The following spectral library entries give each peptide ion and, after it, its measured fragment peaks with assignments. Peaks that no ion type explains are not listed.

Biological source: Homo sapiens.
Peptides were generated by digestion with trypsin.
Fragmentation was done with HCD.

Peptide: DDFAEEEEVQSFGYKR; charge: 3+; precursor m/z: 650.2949
120.082=100% <immonium F>
136.076=7% <immonium Y>
173.093=5% <internal AE-CO>
175.120=14% <y1>
191.119=9% <internal FA-CO>
201.088=8% <internal AE>
203.068=15% <a2>
219.114=9% <internal FA>
231.062=30% <b2>
231.098=6% <internal EE-CO>
235.109=3% <internal SF>
241.083=15% <internal EE-H2O>
259.094=17% <internal EE>
263.105=2% <internal DF>
303.215=3% <y2>
330.133=3% <internal AEE>
348.157=3% <internal FAE>
350.136=3% <a3>
360.117=2% <b3-H2O>
370.125=9% <internal EEE-H2O>
378.131=25% <b3>
388.135=10% <internal EEE>
434.230=2% <y7-H2O++>
434.722=3% <y7-NH3++>
449.167=6% <b4>
466.281=4% <y3>
492.770=8% <y8++>
517.183=3% <internal EEEE>
523.302=18% <y4>
548.282=2% <y9-H2O++>
557.290=7% <y9++>
621.814=18% <y10++>
670.373=14% <y5>
677.329=16% <y11-H2O++>
686.336=28% <y11++>
741.854=15% <y12-H2O++>
742.351=17% <y12-NH3++>
750.855=38% <y12++>
757.404=42% <y6>
777.371=3% <y13-H2O++>
786.375=50% <y13++>
859.905=18% <y14++>
868.439=6% <y7-NH3>
885.462=45% <y7>
984.534=22% <y8>
1113.574=16% <y9>
1242.619=7% <y10>
Match confidence: confident, 99%

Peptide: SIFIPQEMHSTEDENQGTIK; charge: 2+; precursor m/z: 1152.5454
110.072=6% <immonium H>
120.081=57% <immonium F>
129.102=5% <y1-H2O>
130.086=4% <y1-NH3>
147.113=5% <y1>
173.129=72% <a2>
198.124=4% <internal PQ-CO>
201.123=73% <b2>
226.119=26% <internal PQ>
233.165=22% <internal IF-CO>
258.108=4% <internal QE>
260.197=6% <y2>
261.160=5% <internal IF>
330.181=6% <b3-H2O>
348.192=100% <b3>
355.161=37% <internal PQE>
361.244=4% <y3>
389.148=3% <internal QEM>
400.257=5% <y4-H2O>
418.266=12% <y4>
433.281=5% <a4>
461.276=5% <b4>
486.202=14% <internal PQEM>
529.299=4% <y5-NH3>
546.324=4% <y5>
623.261=15% <internal PQEMH>
660.367=11% <y6>
710.292=4% <internal PQEMHS>
789.411=15% <y7>
904.433=10% <y8>
913.405=9% <y16-H2O++>
913.904=13% <y16-NH3++>
922.410=37% <y16++>
978.954=4% <y17++>
1033.479=5% <y9>
1134.528=9% <y10>
1204.544=3% <y11-NH3>
1221.561=17% <y11>
1340.611=3% <y12-H2O>
1341.604=3% <y12-NH3>
1358.621=14% <y12>
1489.662=7% <y13>
1843.816=13% <y16>
Match confidence: confident, 99%

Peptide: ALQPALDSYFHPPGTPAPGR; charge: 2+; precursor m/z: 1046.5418
110.074=2% <immonium H>
157.135=8% <a2>
169.099=4% <internal PA>
175.122=2% <y1>
185.131=7% <b2>
242.153=2% <internal LQ>
282.184=2% <internal PAL>
312.171=2% <y3-NH3>
313.191=7% <b3>
329.197=7% <y3>
397.213=13% <internal PALD>
464.257=2% <b5-NH3>
481.281=3% <b5>
484.249=2% <internal PALDS>
497.289=14% <y5>
594.368=3% <b6>
647.309=1% <internal PALDSY>
655.357=3% <y7>
709.390=3% <b7>
752.413=12% <y8>
831.457=6% <y9-H2O>
832.446=7% <y9-NH3>
849.467=100% <y9>
890.457=12% <y17++>
890.954=15% <y17++ 13C>
941.481=2% <b9-H2O>
945.978=4% <y18-NH3++>
959.497=2% <b9>
986.528=14% <y10>
1037.544=2% <precursor-H2O++>
1106.561=3% <b10>
1133.598=7% <y11>
1215.636=5% <a11>
1226.605=2% <b11-NH3>
1243.626=20% <b11>
1296.667=3% <y12>
1340.677=2% <b12>
1383.698=9% <y13>
1384.696=9% <y13 13C>
1498.725=8% <y14>
1595.803=1% <b15>
1596.803=2% <b15 13C>
1611.805=2% <y15>
1612.794=3% <y15 13C>
1682.840=2% <y16>
1762.876=2% <y17-NH3>
1779.906=13% <y17>
Match confidence: confident, 99%

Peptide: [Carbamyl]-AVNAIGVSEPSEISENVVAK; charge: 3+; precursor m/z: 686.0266
115.051=15% <b1>
129.103=12% <y1-H2O>
147.113=13% <y1>
157.098=8% <internal GV>
171.113=6% <internal IG>
185.093=8% <internal PS>
186.088=11% <internal NA>
186.125=7% <a2>
199.073=6% <internal SE-H2O>
214.120=41% <b2>
217.083=13% <internal SE>
218.151=16% <y2>
226.120=5% <internal GVS-H2O>
244.130=8% <internal GVS>
285.157=16% <internal VNA>
296.125=9% <internal SEP-H2O>
299.173=9% <internal NAI>
314.136=11% <internal SEP>
317.220=10% <y3>
328.163=56% <b3>
356.194=9% <internal NAIG>
373.173=7% <internal GVSE>
399.200=100% <b4>
427.220=8% <internal PSEI>
512.285=25% <b5>
530.333=8% <y5>
552.280=4% <b6-NH3>
569.308=30% <b6>
577.807=7% <y11-H2O++>
586.814=94% <y11++>
659.375=14% <y6>
668.378=11% <b7>
746.408=74% <y7>
772.901=5% <y15++>
829.437=7% <y16++>
829.939=9% <y16++ 13C>
859.493=33% <y8>
988.537=13% <y9>
1075.568=14% <y10>
1154.607=7% <y11-H2O>
1172.620=70% <y11>
1301.667=6% <y12>
1388.698=11% <y13>
1389.703=11% <y13 13C>
Match confidence: confident, 99%

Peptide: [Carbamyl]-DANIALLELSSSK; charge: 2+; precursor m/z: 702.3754
186.088=14% <internal AN>
200.139=6% <internal NI-CO>
201.123=9% <internal LS>
227.176=7% <internal LL>
228.134=13% <internal NI>
230.077=16% <b2>
234.145=7% <y2>
243.133=15% <internal LE>
299.173=9% <internal ANI>
321.178=12% <y3>
326.109=6% <b3-H2O>
344.120=46% <b3>
408.210=18% <y4>
457.205=32% <b4>
521.295=14% <y5>
528.240=23% <b5>
641.327=8% <b6>
650.335=24% <y6>
763.420=39% <y7>
876.505=45% <y8>
947.541=100% <y9>
1060.627=18% <y10>
Match confidence: confident, 99%